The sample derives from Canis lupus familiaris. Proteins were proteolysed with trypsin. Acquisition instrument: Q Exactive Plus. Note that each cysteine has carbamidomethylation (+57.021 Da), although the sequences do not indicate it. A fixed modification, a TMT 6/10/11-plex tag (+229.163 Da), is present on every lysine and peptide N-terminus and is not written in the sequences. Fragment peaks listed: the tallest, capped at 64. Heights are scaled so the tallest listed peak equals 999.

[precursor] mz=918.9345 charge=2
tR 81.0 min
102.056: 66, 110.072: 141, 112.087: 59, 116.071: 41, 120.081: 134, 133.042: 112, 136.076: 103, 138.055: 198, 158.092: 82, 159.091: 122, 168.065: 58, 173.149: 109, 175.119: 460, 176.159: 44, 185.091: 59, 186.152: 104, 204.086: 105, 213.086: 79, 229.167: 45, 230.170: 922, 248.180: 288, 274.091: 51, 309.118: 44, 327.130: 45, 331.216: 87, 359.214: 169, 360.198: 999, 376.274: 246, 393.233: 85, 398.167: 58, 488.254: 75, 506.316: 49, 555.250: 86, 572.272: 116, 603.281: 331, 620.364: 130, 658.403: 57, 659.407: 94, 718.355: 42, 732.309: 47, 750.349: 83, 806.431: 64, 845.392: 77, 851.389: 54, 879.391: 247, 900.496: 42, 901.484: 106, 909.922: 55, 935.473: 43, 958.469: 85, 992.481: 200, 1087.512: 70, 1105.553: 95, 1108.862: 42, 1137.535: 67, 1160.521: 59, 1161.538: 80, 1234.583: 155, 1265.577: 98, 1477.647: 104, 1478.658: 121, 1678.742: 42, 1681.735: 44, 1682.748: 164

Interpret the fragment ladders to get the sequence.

With m/z 918.9345 and charge 2+, the precursor has a neutral mass of 1835.854 Da.

With water plus a proton (19.018) as the starting point, the y ladder from the C-terminus reads:
y1 175.119: +156.101 = R
y3 360.198: +185.079 = tentatively A + N, or G + Q, order unknown
y5 572.272: +212.074 = tentatively D + P, order unknown
y6 732.309: +160.037 = C(+57.02)
y7 845.392: +113.083 = L/I
y8 958.469: +113.077 = L/I
y9 1087.512: +129.043 = E
y10 1234.583: +147.071 = F
y12 1478.658: +244.075 = tentatively D + E, or M(+15.99) + P, order unknown
Beyond the last y ion, up to the whole peptide (MH+): 358.20 = E with the terminal +229.16

Start at 1.007 (a proton) and follow the b series from the N-terminus:
b1 359.214: +358.207 = E with the terminal +229.16
b2 488.254: +129.040 = E
b3 603.281: +115.027 = D
b4 750.349: +147.068 = F
b5 879.391: +129.042 = E
b6 992.481: +113.090 = L/I
b7 1105.553: +113.072 = L/I
b8 1265.577: +160.024 = C(+57.02)
b10 1477.647: +212.070 = tentatively D + P, order unknown
From the final b ion to the full peptide (MH+, water subtracted): 341.20 = a gap that this step does not resolve

Together the steps give EEDFELLC(212.070 Da)(185.079 Da)R, with each open stretch written as its mass. Leu and Ile weigh the same, so both are written L.

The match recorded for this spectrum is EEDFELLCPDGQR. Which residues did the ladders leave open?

212.070 Da is PD, whose residues add up to 212.080.
185.079 Da is GQ, whose residues add up to 185.080.
The whole peptide comes to 1835.856 Da, against 1835.854 measured.

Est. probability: 0.99
Assignments: {"y3": 360.198, "tag ion": 230.170, "y1": 175.119, "b3": 603.281, "b5": 879.391, "b6": 992.481, "b1": 359.214, "y10": 1234.583, "Imm-F": 120.081, "y12": 1478.658, "y5": 572.272, "Imm-C(cam)": 133.042, "b10": 1477.647, "b8": 1265.577, "b7": 1105.553, "a1": 331.216, "y5-17": 555.250, "y8": 958.469, "b4": 750.349, "y1-17": 158.092, "int. PD": 213.086, "y7": 845.392, "b2": 488.254, "y9": 1087.512, "Imm-E": 102.056, "int. PD-28": 185.091, "Imm-R-17": 112.087, "int. PDGQ": 398.167, "precursor-18^2+": 909.922, "y6": 732.309}